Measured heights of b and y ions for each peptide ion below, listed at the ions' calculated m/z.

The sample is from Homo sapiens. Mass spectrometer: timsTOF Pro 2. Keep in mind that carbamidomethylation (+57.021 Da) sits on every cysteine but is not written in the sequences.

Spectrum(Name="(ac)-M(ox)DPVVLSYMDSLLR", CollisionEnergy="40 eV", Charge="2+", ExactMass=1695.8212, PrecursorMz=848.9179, moz=[305.080,402.133,488.319,501.201,600.270,603.346,713.354,734.387,800.386,897.450,984.482,1097.566], intensity=[31,46,53,100,74,49,68,47,14,46,67,81], ann=["b2","b3","y4","b4","b5","y5","b6","y6","b7","y7","y8","y9"])

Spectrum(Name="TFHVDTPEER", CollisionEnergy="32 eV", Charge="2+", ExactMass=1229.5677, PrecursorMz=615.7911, moz=[249.123,304.162,386.182,485.251,530.257,600.278,631.305,701.325,746.332,798.378,845.400,982.459], intensity=[31,30,95,23,31,27,42,26,100,33,35,38], ann=["b2","y2","b3","b4","y4","b5","y5","b6","y6","b7","y7","y8"])

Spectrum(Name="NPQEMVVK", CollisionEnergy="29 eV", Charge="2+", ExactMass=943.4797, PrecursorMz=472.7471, moz=[246.181,340.162,345.250,469.204,476.290,605.333,699.313,733.391,830.444], intensity=[60,40,80,59,63,100,16,63,34], ann=["y2","b3","y3","b4","y4","y5","b6","y6","y7"])

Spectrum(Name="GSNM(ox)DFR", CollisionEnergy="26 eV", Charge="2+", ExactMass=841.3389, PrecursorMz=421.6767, moz=[259.104,322.187,406.139,437.214,521.166,584.250,668.234,698.293,785.325], intensity=[35,86,22,73,13,82,13,100,8], ann=["b3","y2","b4","y3","b5","y4","b6","y5","y6"])

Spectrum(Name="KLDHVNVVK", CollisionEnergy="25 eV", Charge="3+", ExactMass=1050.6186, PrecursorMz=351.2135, moz=[297.174,345.250,348.214,453.264,459.293,462.269,494.272,558.361,593.341,707.383], intensity=[64,53,100,67,32,13,63,14,45,29], ann=["b5++","y3","y6++","b8++","y4","y8++","b4","y5","b5","b6"])

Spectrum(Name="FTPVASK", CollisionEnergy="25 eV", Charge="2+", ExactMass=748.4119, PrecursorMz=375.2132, moz=[234.145,249.123,305.182,404.250,501.303,602.351,603.314], intensity=[14,10,43,35,100,13,16], ann=["y2","b2","y3","y4","y5","y6","b6"])

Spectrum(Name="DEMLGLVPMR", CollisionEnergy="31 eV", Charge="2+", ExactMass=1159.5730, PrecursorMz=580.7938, moz=[245.077,306.159,376.117,403.212,489.201,502.281,546.223,615.365,659.307,672.386,785.470,916.511], intensity=[91,18,68,37,20,54,35,52,7,100,53,40], ann=["b2","y2","b3","y3","b4","y4","b5","y5","b6","y6","y7","y8"])

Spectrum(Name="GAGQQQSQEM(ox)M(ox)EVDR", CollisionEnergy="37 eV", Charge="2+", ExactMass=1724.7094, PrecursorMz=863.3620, moz=[290.146,314.146,442.204,518.257,570.263,657.295,665.292,785.354,812.328,914.396,941.370,1069.429,1156.461,1284.520], intensity=[84,46,70,48,100,63,31,40,42,55,16,16,42,18], ann=["y2","b4","b5","y4","b6","b7","y5","b8","y6","b9","y7","y8","y9","y10"])

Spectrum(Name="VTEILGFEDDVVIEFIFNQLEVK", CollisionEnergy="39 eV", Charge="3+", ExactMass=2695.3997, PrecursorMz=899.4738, moz=[330.166,375.224,443.250,488.308,556.334,613.356,730.409,877.478,889.467,990.562,1119.521,1137.630,1317.657,1379.757], intensity=[89,100,44,89,34,16,84,40,73,34,35,19,16,37], ann=["b3","y3","b4","y4","b5","b6","y6","y7","b8","y8","b10","y9","b12","y11"])

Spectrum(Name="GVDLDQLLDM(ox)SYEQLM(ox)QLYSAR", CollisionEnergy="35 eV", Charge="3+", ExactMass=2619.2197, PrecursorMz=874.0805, moz=[333.188,385.208,442.718,496.251,500.235,563.290,609.336,628.294,737.394,741.378,826.376,854.462,884.429,997.514,1061.003,1254.615], intensity=[44,29,37,35,14,71,15,28,27,15,50,49,14,13,100,67], ann=["y3","b4","y7++","y4","b5","y9++","y5","b6","y6","b7","y13++","b8","y7","y8","y17++","y10"])